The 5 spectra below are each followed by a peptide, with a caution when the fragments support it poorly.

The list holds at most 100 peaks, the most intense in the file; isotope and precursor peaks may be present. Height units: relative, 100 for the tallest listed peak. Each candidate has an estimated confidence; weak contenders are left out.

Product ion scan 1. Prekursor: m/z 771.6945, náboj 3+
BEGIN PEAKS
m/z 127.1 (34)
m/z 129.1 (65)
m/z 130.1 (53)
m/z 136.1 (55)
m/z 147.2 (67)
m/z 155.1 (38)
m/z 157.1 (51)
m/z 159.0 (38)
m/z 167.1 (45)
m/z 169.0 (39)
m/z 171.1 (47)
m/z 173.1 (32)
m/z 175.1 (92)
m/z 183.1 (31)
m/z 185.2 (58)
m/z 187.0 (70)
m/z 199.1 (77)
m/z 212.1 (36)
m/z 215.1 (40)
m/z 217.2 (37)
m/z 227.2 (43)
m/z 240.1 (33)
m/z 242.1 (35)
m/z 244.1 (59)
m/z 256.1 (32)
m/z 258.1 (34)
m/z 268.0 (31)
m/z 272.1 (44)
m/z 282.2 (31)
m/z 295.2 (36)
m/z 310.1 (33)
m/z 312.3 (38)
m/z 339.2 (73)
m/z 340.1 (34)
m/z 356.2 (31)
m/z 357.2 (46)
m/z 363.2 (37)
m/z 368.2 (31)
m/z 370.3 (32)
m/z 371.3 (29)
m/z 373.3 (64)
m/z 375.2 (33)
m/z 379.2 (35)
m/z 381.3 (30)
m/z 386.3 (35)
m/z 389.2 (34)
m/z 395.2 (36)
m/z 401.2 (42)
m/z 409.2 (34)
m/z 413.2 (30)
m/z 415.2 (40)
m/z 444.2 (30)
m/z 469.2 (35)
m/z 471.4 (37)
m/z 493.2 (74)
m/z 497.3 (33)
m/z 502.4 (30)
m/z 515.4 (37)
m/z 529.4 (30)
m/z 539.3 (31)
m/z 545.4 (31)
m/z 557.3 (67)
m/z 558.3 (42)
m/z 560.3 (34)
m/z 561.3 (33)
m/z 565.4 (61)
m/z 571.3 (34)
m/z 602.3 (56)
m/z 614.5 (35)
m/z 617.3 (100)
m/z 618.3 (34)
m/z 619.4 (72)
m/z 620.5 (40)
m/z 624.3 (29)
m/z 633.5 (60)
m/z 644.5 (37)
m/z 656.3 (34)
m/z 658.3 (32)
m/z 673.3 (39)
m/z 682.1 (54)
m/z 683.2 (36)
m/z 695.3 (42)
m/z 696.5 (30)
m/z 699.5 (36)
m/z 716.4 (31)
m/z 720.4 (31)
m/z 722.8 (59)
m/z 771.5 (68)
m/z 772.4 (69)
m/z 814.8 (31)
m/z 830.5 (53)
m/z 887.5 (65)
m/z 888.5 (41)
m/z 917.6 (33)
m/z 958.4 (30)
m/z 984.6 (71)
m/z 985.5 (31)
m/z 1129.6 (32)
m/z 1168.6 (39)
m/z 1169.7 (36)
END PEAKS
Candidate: ASPTGTPGTT(+79.97)PPPSPGGGVGGAAWR (prob. 0.45) or ASPTGT(+79.97)PGTTPPPSPGGGVGGAAWR (prob. 0.20) or ASPTGTPGTTPPPS(+79.97)PGGGVGGAAWR (prob. 0.15) or ASPTGTPGT(+79.97)TPPPSPGGGVGGAAWR (prob. 0.15)
The site of the modification is ambiguous.
Fragment assignments for the leading candidate: 157.1 y1-H2O; 175.1 y1; 256.1 b3; 357.2 b4; 515.4 b6; 560.3 y5; 617.3 y6; 618.3 y6 isotope; 624.3 y14-H2O++; 633.5 y14++; 682.1 y15++; 716.4 y7; 830.5 y9; 887.5 y10; 888.5 y10 isotope; 984.6 y11; 985.5 y11 isotope; 1168.6 y13; 1169.7 y13 isotope

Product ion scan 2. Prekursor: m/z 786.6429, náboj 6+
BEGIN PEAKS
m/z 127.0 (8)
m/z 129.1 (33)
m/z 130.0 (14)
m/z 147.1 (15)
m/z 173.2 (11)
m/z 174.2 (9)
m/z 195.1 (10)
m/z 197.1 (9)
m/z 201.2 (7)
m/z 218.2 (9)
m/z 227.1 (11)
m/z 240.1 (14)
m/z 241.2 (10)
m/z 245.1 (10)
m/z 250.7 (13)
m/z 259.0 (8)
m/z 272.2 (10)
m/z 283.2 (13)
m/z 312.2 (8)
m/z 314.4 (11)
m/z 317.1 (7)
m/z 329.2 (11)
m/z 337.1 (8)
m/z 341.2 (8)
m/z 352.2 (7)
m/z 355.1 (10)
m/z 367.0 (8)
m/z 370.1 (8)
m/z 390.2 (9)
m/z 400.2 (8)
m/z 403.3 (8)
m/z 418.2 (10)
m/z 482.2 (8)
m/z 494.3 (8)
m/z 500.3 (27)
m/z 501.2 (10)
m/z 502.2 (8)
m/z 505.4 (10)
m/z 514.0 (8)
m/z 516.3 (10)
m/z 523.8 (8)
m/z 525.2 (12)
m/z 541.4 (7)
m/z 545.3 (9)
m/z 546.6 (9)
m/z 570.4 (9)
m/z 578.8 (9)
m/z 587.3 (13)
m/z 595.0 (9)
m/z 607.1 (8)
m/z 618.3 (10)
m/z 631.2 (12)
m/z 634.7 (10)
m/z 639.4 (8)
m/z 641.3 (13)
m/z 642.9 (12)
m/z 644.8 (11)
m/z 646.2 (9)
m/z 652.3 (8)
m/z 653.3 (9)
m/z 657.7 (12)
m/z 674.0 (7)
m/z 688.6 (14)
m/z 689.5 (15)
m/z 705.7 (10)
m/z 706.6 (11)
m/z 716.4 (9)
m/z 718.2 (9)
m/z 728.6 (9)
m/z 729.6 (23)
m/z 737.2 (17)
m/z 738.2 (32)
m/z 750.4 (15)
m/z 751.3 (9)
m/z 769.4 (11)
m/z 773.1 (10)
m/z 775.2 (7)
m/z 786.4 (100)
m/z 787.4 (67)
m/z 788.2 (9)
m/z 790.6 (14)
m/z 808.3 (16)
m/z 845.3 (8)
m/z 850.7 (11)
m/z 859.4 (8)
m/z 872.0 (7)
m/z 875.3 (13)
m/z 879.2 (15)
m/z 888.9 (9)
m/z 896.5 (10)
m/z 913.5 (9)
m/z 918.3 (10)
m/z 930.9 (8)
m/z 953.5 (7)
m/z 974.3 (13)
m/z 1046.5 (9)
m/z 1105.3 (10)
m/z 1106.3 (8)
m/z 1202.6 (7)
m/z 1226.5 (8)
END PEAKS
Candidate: not identified

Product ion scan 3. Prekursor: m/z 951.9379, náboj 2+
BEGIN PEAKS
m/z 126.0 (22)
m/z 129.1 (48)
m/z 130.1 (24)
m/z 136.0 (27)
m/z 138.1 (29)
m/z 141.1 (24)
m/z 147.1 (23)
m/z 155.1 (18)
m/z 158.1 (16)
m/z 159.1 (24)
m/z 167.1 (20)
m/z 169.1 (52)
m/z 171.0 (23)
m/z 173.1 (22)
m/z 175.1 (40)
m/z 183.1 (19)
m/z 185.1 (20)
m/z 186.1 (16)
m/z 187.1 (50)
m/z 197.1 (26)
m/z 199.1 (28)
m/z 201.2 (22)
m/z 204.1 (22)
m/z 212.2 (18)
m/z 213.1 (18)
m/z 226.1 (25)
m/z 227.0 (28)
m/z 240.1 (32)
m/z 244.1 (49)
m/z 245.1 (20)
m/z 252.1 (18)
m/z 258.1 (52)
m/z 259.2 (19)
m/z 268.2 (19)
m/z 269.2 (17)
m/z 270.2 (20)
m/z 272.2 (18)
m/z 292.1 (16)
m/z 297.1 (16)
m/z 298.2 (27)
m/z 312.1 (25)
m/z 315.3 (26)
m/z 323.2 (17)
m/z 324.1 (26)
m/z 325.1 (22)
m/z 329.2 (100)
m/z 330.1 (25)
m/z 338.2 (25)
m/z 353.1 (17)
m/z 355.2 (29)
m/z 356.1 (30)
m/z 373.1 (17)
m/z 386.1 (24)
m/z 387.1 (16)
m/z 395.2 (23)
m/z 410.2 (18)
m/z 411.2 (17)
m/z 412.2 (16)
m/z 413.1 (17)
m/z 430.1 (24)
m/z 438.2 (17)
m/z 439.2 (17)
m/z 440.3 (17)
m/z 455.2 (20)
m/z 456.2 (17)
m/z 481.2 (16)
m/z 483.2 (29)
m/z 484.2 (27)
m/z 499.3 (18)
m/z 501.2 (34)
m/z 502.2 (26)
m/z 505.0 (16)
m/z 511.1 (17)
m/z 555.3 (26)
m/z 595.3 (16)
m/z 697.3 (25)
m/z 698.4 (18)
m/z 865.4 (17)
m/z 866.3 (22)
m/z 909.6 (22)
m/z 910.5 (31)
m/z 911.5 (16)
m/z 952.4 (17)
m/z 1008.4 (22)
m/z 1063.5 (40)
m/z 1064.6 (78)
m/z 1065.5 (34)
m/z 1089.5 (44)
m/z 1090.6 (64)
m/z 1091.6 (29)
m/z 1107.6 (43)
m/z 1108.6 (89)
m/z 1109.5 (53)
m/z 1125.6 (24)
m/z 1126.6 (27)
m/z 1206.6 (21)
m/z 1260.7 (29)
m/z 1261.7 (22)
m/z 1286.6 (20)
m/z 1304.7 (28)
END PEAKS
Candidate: not identified

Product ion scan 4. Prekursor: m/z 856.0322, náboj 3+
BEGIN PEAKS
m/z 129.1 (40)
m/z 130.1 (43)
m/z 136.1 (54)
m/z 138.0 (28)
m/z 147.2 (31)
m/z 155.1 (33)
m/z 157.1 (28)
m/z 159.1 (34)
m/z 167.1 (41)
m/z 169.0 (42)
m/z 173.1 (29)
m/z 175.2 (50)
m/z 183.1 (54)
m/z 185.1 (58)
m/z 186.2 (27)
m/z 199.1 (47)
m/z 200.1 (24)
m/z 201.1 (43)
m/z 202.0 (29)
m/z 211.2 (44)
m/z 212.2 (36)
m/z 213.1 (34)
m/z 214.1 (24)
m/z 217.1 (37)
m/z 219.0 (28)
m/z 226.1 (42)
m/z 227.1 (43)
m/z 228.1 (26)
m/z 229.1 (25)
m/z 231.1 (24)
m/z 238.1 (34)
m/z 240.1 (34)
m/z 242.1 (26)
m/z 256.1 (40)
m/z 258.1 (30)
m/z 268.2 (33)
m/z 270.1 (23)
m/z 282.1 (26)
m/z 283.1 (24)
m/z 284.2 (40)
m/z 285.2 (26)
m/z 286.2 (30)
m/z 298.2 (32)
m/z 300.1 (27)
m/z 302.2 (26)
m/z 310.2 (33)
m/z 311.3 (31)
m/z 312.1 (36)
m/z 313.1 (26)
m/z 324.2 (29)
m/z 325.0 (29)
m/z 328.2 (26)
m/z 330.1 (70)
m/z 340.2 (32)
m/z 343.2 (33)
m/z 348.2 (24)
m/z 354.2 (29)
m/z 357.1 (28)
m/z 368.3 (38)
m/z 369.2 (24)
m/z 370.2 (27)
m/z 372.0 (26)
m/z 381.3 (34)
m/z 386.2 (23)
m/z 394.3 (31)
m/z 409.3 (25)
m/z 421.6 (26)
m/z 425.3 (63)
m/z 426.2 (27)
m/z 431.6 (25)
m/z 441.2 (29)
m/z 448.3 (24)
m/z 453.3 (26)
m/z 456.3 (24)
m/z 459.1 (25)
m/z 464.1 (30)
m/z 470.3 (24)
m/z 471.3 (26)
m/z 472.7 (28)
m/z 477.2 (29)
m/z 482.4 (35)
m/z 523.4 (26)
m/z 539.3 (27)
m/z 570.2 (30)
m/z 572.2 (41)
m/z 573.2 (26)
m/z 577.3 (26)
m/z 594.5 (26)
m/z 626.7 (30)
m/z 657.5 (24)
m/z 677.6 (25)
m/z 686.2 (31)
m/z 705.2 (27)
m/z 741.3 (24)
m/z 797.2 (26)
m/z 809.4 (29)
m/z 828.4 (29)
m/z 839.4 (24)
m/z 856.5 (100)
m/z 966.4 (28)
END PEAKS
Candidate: unidentified

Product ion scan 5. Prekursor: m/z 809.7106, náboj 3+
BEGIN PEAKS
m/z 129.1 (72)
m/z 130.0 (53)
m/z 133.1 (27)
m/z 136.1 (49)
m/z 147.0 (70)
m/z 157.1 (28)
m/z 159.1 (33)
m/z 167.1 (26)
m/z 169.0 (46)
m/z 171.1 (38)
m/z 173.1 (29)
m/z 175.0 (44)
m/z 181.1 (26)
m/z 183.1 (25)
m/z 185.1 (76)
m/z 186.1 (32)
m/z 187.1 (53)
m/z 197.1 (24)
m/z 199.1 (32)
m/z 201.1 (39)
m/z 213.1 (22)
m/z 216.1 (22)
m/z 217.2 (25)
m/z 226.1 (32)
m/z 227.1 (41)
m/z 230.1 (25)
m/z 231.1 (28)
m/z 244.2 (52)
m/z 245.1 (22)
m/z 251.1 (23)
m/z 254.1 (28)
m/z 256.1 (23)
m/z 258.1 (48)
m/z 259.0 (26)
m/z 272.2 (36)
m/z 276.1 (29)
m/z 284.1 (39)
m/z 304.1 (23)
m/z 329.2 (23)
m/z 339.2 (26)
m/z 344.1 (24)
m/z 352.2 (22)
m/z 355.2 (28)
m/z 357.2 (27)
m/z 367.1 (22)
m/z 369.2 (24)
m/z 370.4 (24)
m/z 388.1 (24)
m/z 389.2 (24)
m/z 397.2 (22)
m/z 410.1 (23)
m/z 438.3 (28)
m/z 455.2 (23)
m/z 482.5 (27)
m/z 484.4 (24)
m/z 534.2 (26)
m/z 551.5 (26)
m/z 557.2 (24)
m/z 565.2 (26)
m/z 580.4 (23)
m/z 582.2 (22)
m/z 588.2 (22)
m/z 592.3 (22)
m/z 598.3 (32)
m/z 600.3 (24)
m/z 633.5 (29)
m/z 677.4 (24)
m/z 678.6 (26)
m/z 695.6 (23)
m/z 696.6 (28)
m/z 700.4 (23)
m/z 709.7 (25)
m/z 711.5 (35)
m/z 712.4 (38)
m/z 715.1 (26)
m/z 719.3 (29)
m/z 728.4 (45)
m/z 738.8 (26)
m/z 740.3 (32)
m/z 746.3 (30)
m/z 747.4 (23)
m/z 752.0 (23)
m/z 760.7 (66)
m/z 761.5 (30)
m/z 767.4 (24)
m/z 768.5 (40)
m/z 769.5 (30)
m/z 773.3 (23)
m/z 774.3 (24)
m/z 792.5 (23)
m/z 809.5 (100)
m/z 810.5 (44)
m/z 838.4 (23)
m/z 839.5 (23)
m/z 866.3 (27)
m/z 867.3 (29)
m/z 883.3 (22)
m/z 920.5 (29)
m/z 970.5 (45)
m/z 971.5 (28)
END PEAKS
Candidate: not identified

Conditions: The analysed material came from Mus musculus. Spectra were acquired on Orbitrap Fusion Lumos. Fragments were measured at unit resolution, so match them within 0.5 m/z.